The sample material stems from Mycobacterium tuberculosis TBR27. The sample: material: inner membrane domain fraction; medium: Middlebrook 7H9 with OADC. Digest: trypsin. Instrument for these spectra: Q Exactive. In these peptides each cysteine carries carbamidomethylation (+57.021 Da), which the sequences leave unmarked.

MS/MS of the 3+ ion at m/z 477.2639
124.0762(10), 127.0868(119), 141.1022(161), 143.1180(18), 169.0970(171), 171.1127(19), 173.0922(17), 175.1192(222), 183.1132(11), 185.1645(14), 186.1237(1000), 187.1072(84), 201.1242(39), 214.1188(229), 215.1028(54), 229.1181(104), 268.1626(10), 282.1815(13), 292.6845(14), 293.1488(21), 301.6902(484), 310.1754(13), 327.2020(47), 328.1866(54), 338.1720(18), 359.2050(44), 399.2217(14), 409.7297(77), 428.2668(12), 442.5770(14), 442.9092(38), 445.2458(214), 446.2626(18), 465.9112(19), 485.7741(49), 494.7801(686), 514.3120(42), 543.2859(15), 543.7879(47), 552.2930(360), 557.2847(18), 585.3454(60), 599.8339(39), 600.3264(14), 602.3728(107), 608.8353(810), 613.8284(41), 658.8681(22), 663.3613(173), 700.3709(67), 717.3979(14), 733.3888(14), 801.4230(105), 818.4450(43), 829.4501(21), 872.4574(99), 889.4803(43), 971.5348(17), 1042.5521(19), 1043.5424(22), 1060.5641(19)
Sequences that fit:
1) NVLDVATDASLRR (0.99)
Cleavages seen: 8 of 12
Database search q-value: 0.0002
Source protein: NAD-dependent epimerase/dehydratase family protein (strE, A0A045IR32)
Location: 101-113
Measured neutral mass: 1428.770 Da
Stretches of unproven order: N1-V2, A9-R12
Explained peaks: 143.12 (internal VA-CO) | 171.11 (internal VA) | 173.09 (internal AT) | 175.12 (y1) | 183.11 (internal SL-H2O) | 186.12 (a2) | 187.11 (internal DV-CO) | 201.12 (internal SL) | 214.12 (b2) | 215.10 (internal DV) | 229.12 (internal LD) | 292.68 (y5-H2O^2) | 301.69 (y5^2) | 310.18 (b3-NH3) | 327.20 (b3) | 328.19 (internal VLD) | 359.21 (y6^2) | 399.22 (internal LDVA) | 409.73 (y7^2) | 428.27 (internal ASLR) | 445.25 (y8^2) | 485.77 (y9-H2O^2) | 494.78 (y9^2) | 514.31 (y4-NH3) | 543.29 (y10-H2O^2) | 552.29 (y10^2) | 585.35 (y5-NH3) | 599.83 (y11-H2O^2) | 600.33 (y11-NH3^2) | 602.37 (y5) | 608.84 (y11^2) | 700.37 (y6-NH3) | 717.40 (y6) | 801.42 (y7-NH3) | 818.45 (y7) | 872.46 (y8-NH3) | 889.48 (y8) | 971.53 (y9-NH3)